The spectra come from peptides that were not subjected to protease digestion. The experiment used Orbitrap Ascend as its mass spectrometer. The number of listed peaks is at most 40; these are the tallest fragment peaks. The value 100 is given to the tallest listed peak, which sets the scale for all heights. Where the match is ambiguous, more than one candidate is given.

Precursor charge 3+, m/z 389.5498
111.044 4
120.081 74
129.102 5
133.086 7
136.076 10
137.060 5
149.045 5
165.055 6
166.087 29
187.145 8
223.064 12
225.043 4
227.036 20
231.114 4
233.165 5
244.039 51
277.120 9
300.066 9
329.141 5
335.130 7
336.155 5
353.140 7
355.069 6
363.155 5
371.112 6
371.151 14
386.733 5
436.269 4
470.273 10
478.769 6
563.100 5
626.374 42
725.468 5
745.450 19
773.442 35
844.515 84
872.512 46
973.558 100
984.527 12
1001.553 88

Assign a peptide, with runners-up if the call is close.
1. RVVDRFVEF: 0.85
2. LVLHYFVEF: 0.10
The fragments do not clearly separate these candidates.

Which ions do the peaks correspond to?
166.087 -> y1, 470.273 -> b4, 626.374 -> b5, 773.442 -> b6, 872.512 -> b7, 1001.553 -> b8, 277.120 -> y2-H2O, 120.081 -> b2-NH3^2, 984.527 -> b8-NH3, 745.450 -> a6, 844.515 -> a7, 973.558 -> a8

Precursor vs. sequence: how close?
Theory gives m/z 389.5487; the error is then +2.7 ppm.

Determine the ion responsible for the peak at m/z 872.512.
Identity of m/z 872.512: b7 - the first 7 residues (RVVDRFV), charge 1+.